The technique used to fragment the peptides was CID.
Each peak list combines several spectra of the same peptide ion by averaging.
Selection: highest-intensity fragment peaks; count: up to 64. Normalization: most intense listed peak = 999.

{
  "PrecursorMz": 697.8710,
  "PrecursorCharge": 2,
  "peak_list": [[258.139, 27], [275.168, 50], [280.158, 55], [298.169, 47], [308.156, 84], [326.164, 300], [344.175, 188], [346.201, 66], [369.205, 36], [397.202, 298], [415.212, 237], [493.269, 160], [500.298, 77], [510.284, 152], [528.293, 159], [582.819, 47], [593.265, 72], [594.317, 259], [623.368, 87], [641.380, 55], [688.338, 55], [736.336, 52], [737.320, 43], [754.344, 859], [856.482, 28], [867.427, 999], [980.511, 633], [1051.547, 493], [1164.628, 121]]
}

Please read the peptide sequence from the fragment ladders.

Precursor record: m/z 697.8710 | charge 2+ | neutral mass 1393.727 Da.

y ions read from the C-terminal end; the starting point is water plus a proton (19.018):
y2 275.168: +256.150 = a gap consistent with K + Q
y3 346.201: +71.033 = A
y4 493.269: +147.068 = F
y5 594.317: +101.048 = T
y ion 754.344: +160.027 = a gap consistent with C + G
y ion 867.427: +113.083 = L/I
y ion 980.511: +113.084 = L/I
y ion 1051.547: +71.036 = A
y ion 1164.628: +113.081 = L/I
Going from the last y ion to the whole peptide (MH+): 230.11 = a gap consistent with E + T, or M + V

b ions read from the N-terminal end; the starting point is a proton (1.007):
b ion 344.175: +343.168 = a stretch that the mass alone does not identify
b ion 415.212: +71.037 = A
b ion 528.293: +113.081 = L/I
b ion 641.380: +113.087 = L/I

What the steps support is [230.11]LALL[160.027]TFA[256.150]; they leave the rest open. Any L could be I.

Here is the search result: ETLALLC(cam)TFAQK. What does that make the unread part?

Gap 230.11 -> ET (230.090)
Gap 160.027 -> C(cam) (160.031)
Gap 256.150 -> QK (256.154)
Total: 1393.728 Da calculated, 1393.727 Da from the precursor.

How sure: 99%
Assignments:
258.139	y2-NH3
275.168	y2
326.164	b3-H2O
344.175	b3
346.201	y3
397.202	b4-H2O
415.212	b4
493.269	y4
500.298	a5
510.284	b5-H2O
528.293	b5
582.819	y10++
594.317	y5
623.368	b6-H2O
641.380	b6
736.336	y6-H2O
737.320	y6-NH3
754.344	y6
867.427	y7
980.511	y8
1051.547	y9
1164.628	y10